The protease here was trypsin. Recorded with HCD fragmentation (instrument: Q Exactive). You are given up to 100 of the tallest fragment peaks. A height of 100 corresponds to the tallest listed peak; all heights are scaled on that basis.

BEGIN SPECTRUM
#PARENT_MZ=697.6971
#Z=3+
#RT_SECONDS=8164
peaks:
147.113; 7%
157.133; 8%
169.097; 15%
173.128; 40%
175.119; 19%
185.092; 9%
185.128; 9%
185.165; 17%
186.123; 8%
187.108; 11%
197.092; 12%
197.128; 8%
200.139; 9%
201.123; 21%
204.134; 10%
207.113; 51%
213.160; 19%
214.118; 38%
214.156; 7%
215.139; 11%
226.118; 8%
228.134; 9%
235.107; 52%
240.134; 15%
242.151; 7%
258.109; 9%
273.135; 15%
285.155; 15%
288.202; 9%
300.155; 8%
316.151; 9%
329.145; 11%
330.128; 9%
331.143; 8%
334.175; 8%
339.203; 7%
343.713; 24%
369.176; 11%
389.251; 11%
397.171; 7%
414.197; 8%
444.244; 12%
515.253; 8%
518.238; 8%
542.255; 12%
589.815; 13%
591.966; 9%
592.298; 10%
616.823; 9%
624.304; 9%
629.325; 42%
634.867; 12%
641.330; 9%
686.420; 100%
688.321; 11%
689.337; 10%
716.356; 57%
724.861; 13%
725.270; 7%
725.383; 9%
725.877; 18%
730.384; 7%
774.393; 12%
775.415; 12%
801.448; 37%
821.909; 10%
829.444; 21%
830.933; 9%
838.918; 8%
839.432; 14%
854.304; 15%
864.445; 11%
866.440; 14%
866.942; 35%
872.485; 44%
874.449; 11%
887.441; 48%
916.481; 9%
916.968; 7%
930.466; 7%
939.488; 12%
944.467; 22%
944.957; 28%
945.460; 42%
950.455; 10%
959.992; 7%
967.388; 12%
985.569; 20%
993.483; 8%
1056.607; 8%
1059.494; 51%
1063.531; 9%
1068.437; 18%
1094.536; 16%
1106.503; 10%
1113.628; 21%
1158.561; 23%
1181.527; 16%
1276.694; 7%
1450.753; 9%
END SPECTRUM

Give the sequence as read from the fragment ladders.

The uncharged mass of the precursor at m/z 697.6971 (3+) is 2090.069 Da.

y series, read from the C-terminus, beginning at water plus a proton (19.018):
y1 147.113: +128.095 = K
y2 204.134: +57.021 = G
y3 389.251: +185.117 = K(+57.02)
y ion 686.420: +297.169 = residues left unassigned
y ion 801.448: +115.028 = D
y ion 872.485: +71.037 = A
y ion 985.569: +113.084 = L/I
y ion 1056.607: +71.038 = A
y ion 1113.628: +57.021 = G
y ion 1276.694: +163.066 = Y
y ion 1450.753: +174.059 = a mass that would fit S + S
The whole peptide (MH+) lies 640.32 above the last y ion, matching residues left unassigned

b series | from N-terminus | start H+ (1.007):
b2 214.118: +213.111 = a gap (could be G + R, or N + V, in either order)
b3 285.155: +71.037 = A
b4 414.197: +129.042 = E
b5 542.255: +128.058 = Q
b6 641.330: +99.075 = V
b ion 1106.503: +465.173 = residues left unassigned

Result: (213.111 Da)AEQV(174.059 Da)YGALAD(297.169 Da)K[+57.0215]GK, incomplete where a mass is shown. L = Leu or Ile.

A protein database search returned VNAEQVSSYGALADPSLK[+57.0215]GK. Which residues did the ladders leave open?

- VN: calculated 213.111, observed 213.111
- SS: calculated 174.064, observed 174.059
- PSL: calculated 297.169, observed 297.169
Calculated mass 2090.064 Da; observed 2090.069 Da.

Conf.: probable, 85%
Labelled peaks:
* 686.42 = y6
* 872.49 = y8
* 214.12 = b2
* 801.45 = y7
* 343.71 = y6 2+
* 944.47 = b18 2+
* 1113.63 = y11
* 985.57 = y9
* 725.88 = y14 2+
* 285.16 = b3
* 839.43 = y16 2+
* 197.09 = b2-NH3
* 775.42 = y15 2+
* 542.26 = b5
* 939.49 = y18 2+
* 389.25 = y3
* 187.11 = y2-NH3
* 329.15 = internal AEQ
* 204.13 = y2
* 1106.50 = b11
* 830.93 = y16-NH3 2+
* 1450.75 = y14
* 624.30 = b6-NH3
* 641.33 = b6
* 186.12 = a2
* 414.20 = b4
* 300.16 = internal LAD
* 1056.61 = y10
* 242.15 = internal GAL
* 147.11 = y1
* 1276.69 = y12
* 397.17 = b4-NH3
* 930.47 = y18-H2O 2+